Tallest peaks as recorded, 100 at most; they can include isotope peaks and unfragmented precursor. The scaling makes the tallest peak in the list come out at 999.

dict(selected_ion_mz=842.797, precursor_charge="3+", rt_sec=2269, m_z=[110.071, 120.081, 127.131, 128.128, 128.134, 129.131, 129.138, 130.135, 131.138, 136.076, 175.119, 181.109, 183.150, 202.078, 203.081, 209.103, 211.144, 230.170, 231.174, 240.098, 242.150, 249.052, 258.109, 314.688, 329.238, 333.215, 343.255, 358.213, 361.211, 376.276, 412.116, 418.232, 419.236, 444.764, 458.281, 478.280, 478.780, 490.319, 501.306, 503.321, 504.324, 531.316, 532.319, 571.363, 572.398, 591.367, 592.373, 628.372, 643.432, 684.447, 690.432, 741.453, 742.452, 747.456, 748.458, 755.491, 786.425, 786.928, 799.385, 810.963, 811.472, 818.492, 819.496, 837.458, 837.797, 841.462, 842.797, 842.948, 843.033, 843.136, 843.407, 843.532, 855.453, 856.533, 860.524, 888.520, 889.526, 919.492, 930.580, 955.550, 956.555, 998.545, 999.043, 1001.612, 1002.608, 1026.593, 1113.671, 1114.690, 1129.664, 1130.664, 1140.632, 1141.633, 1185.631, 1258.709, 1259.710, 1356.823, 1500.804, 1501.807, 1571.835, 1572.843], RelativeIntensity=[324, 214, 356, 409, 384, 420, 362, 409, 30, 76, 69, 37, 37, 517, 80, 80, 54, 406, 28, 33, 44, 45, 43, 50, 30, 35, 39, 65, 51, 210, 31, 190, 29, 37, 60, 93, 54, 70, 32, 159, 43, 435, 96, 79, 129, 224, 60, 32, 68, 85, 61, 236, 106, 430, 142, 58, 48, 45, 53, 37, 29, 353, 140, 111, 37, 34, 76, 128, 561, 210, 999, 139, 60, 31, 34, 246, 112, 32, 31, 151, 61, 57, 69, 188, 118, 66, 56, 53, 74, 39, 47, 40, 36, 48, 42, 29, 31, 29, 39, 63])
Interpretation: [TMT6plex]-MGIPIFIQEQNAHAGVTNK[TMT6plex] (confidence 99%)
Mods: a TMT 6/10/11-plex tag on the N-terminus and a TMT 6/10/11-plex tag on K19
Matched intensity: 69%
Bond coverage: 18 of 18
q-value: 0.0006
From protein: UDP-N-acetylglucosamine--N-acetylmuramyl-(pentapeptide) pyrophosphoryl-undecaprenol N-acetylglucosamine transferase (murG, A0A0N0IVE8)
Residues: 118-136
Measured neutral mass: 2525.369 Da
Stretches of unproven order: none
Peak assignments: 376.276 y1, 490.319 y2, 591.367 y3, 690.432 y4, 747.456 y5, 818.492 y6, 955.550 y7, 478.280 y7++, 1026.593 y8, 1140.632 y9, 998.545 y16++, 361.211 b1, 418.232 b2, 531.316 b3, 628.372 b4, 741.453 b5, 888.520 b6, 1001.612 b7, 1129.664 b8, 1258.709 b9, 1500.804 b11, 1571.835 b12, 333.215 a1, 503.321 a3, 860.524 a6, 842.797 p+++, 181.109 AH-CO internal, 183.150 IP-CO internal, 209.103 AH internal, 211.144 IP internal, 240.098 QE-H2O internal, 242.150 IQ internal, 258.109 QE internal, 358.213 PIF internal, 110.071 imm. H, 120.081 imm. F, 230.170 cleaved tag, 127.131 tag reporter, 128.128 tag reporter, 128.134 tag reporter, 129.131 tag reporter, 129.138 tag reporter, 130.135 tag reporter, 131.138 tag reporter, 231.174 cleaved tag M+1, 419.236 b2 M+1, 478.780 y7++ M+1, 504.324 a3 M+1, 532.319 b3 M+1, 592.373 y3 M+1, 742.452 b5 M+1, 748.458 y5 M+1, 819.496 y6 M+1, 843.136 p+++ M+1, 889.526 b6 M+1, 956.555 y7 M+1, 999.043 y16++ M+1, 1002.608 b7 M+1, 1130.664 b8 M+1, 1141.633 y9 M+1, 1259.710 b9 M+1, 1501.807 b11 M+1, 1572.843 b12 M+1
Likely interfering peptide: [TMT6plex]-VELIATSVAPVK[TMT6plex] (2+, m/z 843.03): 458.281 b2, 571.363 b3, 572.398 y3, 643.432 y4, 684.447 b4, 755.491 b5, 856.533 b6, 930.580 y7, 1113.671 b9, 1356.823 y11

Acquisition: Sample species: Chryseobacterium sp. P567. Sample details: strain: WX1; material: cells; time: 24 h; medium: doxycycline degradation medium. The protease here was trypsin. Measured on Orbitrap Exploris 480 (HCD).